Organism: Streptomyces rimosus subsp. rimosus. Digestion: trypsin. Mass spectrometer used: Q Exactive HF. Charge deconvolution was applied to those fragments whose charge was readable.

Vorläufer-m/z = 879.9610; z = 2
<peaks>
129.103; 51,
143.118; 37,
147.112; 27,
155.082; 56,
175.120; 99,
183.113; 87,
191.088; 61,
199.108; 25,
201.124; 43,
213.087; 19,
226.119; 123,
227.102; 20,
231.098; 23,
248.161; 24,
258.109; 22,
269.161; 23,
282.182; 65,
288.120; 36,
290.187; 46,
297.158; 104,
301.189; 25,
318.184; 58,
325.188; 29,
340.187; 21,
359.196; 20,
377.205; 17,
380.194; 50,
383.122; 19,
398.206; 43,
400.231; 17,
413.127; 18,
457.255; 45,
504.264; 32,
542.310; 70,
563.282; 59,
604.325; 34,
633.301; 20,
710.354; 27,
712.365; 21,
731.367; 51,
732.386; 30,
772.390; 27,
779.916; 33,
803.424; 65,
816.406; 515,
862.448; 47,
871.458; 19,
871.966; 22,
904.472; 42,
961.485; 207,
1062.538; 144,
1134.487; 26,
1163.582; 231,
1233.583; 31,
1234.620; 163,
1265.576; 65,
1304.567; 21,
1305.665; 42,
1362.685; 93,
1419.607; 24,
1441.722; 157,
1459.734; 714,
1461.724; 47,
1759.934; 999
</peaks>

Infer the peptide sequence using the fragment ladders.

The neutral mass of the precursor (m/z 879.9610, 2+) is 1757.907 Da.

y series | from C-terminus | start H2O + H+ (19.018):
y1 175.120: +156.102 = R
y ion 400.231: +225.111 = a gap (could be P + Q, in either order)
y ion 457.255: +57.024 = G
y ion 604.325: +147.070 = F
y ion 732.386: +128.061 = Q
y ion 803.424: +71.038 = A
y ion 904.472: +101.048 = T
y ion 961.485: +57.013 = G
y ion 1062.538: +101.053 = T
y ion 1163.582: +101.044 = T
y ion 1234.620: +71.038 = A
y ion 1305.665: +71.045 = A
y ion 1362.685: +57.020 = G
y ion 1459.734: +97.049 = P
Gap from the last y ion to MH+: 299.18 = a gap (could be L/I + W, in either order)

Partial sequence: <299.18>PGAATTGTAQFG<225.111>R.

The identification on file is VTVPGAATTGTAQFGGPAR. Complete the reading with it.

Gap 299.18 -> VTV (299.185)
Gap 225.111 -> GPA (225.111)
The peptide's calculated mass is 1757.906 Da.

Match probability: 99%
Assigned peaks: 155.082 internal-PG, 175.120 y1, 183.113 b2-H2O, 201.124 b2, 226.119 internal-PGA, 282.182 b3-H2O, 297.158 internal-PGAA, 325.188 internal-VPGA, 398.206 internal-PGAAT, 400.231 y4, 457.255 y5, 604.325 y6, 732.386 y7, 779.916 y17²⁺, 803.424 y8, 871.458 precursor-NH3²⁺, 871.966 precursor-NH3²⁺ isotope, 904.472 y9, 961.485 y10, 1062.538 y11, 1163.582 y12, 1234.620 y13, 1305.665 y14, 1362.685 y15, 1441.722 y16-H2O, 1459.734 y16